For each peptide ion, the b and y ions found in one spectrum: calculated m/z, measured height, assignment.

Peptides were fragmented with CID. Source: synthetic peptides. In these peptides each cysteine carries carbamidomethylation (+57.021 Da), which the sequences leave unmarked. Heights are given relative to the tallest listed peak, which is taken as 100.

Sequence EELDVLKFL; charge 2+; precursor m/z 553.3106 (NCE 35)
m_z = 407.265, intensity = 100, ion = y_3;
m_z = 520.349, intensity = 100, ion = y_4;
m_z = 279.170, intensity = 64, ion = y_2;
m_z = 734.445, intensity = 30, ion = y_6;
m_z = 619.418, intensity = 29, ion = y_5;
m_z = 699.356, intensity = 27, ion = b_6;
m_z = 487.203, intensity = 27, ion = b_4;
m_z = 487.763, intensity = 27, ion = b_8(2+);
m_z = 827.451, intensity = 23, ion = b_7;
m_z = 847.529, intensity = 22, ion = y_7;
m_z = 424.268, intensity = 14, ion = y_7(2+);
m_z = 586.272, intensity = 14, ion = b_5;
m_z = 974.519, intensity = 12, ion = b_8;
m_z = 259.092, intensity = 9, ion = b_2;
m_z = 372.177, intensity = 4, ion = b_3;
m_z = 414.229, intensity = 2, ion = b_7(2+);
m_z = 976.571, intensity = 1, ion = y_8;
m_z = 310.213, intensity = 1, ion = y_5(2+)

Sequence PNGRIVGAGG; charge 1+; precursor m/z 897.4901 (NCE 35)
m_z = 822.458, intensity = 100, ion = b_9;
m_z = 686.394, intensity = 62, ion = y_8;
m_z = 425.226, intensity = 47, ion = b_4;
m_z = 765.437, intensity = 44, ion = b_8;
m_z = 637.378, intensity = 28, ion = b_6;
m_z = 694.399, intensity = 25, ion = b_7;
m_z = 629.373, intensity = 16, ion = y_7;
m_z = 538.310, intensity = 15, ion = b_5;
m_z = 800.437, intensity = 11, ion = y_9;
m_z = 269.124, intensity = 5, ion = b_3;
m_z = 473.272, intensity = 2, ion = y_6;
m_z = 360.188, intensity = 2, ion = y_5;
m_z = 261.119, intensity = 2, ion = y_4

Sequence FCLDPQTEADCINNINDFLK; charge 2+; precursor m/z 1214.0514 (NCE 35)
m_z = 946.446, intensity = 100, ion = y_16(2+);
m_z = 1177.483, intensity = 66, ion = b_10;
m_z = 1891.885, intensity = 51, ion = y_16;
m_z = 977.505, intensity = 50, ion = y_8;
m_z = 1436.684, intensity = 48, ion = y_12;
m_z = 991.419, intensity = 47, ion = b_8;
m_z = 1365.647, intensity = 35, ion = y_11;
m_z = 863.462, intensity = 33, ion = y_7;
m_z = 1250.620, intensity = 29, ion = y_10;
m_z = 1565.726, intensity = 28, ion = y_13;
m_z = 1791.768, intensity = 27, ion = b_15;
m_z = 636.335, intensity = 26, ion = y_5;
m_z = 1090.589, intensity = 25, ion = y_9;
m_z = 1062.456, intensity = 23, ion = b_9;
m_z = 718.846, intensity = 23, ion = y_12(2+);
m_z = 536.217, intensity = 18, ion = b_4;
m_z = 1450.598, intensity = 18, ion = b_12;
m_z = 862.376, intensity = 17, ion = b_7;
m_z = 749.419, intensity = 13, ion = y_6;
m_z = 1666.774, intensity = 12, ion = y_14;
m_z = 1140.517, intensity = 12, ion = y_19(2+);
m_z = 1060.502, intensity = 11, ion = y_18(2+);
m_z = 407.265, intensity = 10, ion = y_3;
m_z = 522.292, intensity = 10, ion = y_4;
m_z = 1337.514, intensity = 8, ion = b_11;
m_z = 761.329, intensity = 8, ion = b_6;
m_z = 421.190, intensity = 8, ion = b_3;
m_z = 1678.684, intensity = 7, ion = b_14;
m_z = 1003.960, intensity = 5, ion = y_17(2+);
m_z = 633.270, intensity = 4, ion = b_5;
m_z = 783.367, intensity = 4, ion = y_13(2+);
m_z = 1905.811, intensity = 4, ion = b_16;
m_z = 1794.833, intensity = 3, ion = y_15;
m_z = 625.814, intensity = 2, ion = y_10(2+);
m_z = 683.327, intensity = 2, ion = y_11(2+)

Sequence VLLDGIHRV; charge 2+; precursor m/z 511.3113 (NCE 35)
m_z = 405.235, intensity = 100, ion = y_7(2+);
m_z = 461.777, intensity = 84, ion = y_8(2+);
m_z = 452.772, intensity = 83, ion = b_8(2+);
m_z = 809.463, intensity = 70, ion = y_7;
m_z = 581.352, intensity = 54, ion = y_5;
m_z = 696.379, intensity = 54, ion = y_6;
m_z = 213.160, intensity = 37, ion = b_2;
m_z = 411.246, intensity = 35, ion = y_3;
m_z = 441.271, intensity = 21, ion = b_4;
m_z = 274.187, intensity = 18, ion = y_2;
m_z = 748.435, intensity = 14, ion = b_7;
m_z = 291.180, intensity = 8, ion = y_5(2+);
m_z = 348.693, intensity = 8, ion = y_6(2+);
m_z = 498.292, intensity = 7, ion = b_5;
m_z = 326.244, intensity = 7, ion = b_3;
m_z = 524.330, intensity = 6, ion = y_4;
m_z = 611.376, intensity = 5, ion = b_6;
m_z = 922.547, intensity = 2, ion = y_8;
m_z = 904.536, intensity = 2, ion = b_8;
m_z = 262.669, intensity = 1, ion = y_4(2+);
m_z = 374.721, intensity = 1, ion = b_7(2+)